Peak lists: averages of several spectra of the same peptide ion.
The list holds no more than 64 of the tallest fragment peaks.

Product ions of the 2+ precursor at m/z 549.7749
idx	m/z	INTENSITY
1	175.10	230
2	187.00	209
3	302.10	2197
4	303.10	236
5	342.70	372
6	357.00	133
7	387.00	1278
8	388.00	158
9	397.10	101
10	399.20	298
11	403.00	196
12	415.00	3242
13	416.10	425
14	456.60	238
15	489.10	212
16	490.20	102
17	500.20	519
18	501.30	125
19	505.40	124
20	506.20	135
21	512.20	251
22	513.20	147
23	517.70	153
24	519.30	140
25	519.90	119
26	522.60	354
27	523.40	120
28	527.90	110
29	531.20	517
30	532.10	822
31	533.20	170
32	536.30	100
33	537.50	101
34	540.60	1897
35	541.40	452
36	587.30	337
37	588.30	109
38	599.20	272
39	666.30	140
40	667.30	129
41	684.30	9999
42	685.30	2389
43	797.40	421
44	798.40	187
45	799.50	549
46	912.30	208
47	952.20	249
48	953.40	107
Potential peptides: {"DADLPSPQQK": "99%"}
Modifications: none | Bonds covered: 5 of 9 | Organism: Escherichia coli | Stretches of unproven order: D1-A2, P7-K10
Ions assigned:
187.00 b2+
302.10 b3+
342.70 y6++
387.00 a4+
399.20 y7++
415.00 b4+
416.10 b4+ isotope
456.60 y8++
500.20 y4+
501.30 y4+ isotope
512.20 b5+
540.60 precursor-H2O++
587.30 y5+
588.30 y5+ isotope
599.20 b6+
684.30 y6+
685.30 y6+ isotope
797.40 y7+
798.40 y7+ isotope
912.30 y8+

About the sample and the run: Sample source (organism): Escherichia coli. Fragmentation by CID. Fragment masses are of low resolution, good to about 0.5 m/z.